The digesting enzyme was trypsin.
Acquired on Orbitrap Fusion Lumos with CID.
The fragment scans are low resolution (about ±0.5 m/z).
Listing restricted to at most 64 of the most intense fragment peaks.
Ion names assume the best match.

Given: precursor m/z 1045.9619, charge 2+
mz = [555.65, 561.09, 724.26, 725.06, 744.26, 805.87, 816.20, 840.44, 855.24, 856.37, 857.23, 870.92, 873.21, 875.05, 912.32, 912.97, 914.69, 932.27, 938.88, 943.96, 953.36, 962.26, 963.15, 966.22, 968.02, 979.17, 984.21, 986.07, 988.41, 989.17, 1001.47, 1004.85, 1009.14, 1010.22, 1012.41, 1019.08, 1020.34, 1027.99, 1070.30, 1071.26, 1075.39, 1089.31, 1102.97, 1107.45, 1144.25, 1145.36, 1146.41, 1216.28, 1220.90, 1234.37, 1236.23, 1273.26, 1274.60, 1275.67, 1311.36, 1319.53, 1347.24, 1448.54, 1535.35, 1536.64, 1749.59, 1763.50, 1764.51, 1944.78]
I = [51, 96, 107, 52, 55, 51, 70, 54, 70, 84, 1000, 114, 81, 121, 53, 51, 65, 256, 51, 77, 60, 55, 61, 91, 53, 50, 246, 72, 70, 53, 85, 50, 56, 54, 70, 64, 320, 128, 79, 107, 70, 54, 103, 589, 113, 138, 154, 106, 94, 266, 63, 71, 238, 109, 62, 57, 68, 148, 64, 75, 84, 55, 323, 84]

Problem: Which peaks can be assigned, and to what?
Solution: y7 857.23; y8 1020.34; y9 1107.45; y11 1448.54; y13 1749.59; b6 984.21; b7 1071.26; b8 1234.37; b14 1944.78; y9-H2O 1089.31; b6-H2O 966.22; b8-H2O 1216.28

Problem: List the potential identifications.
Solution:
  LC[Nethylmaleimide]DWC[Nethylmaleimide]ISYPENEQLK (very high, 99%)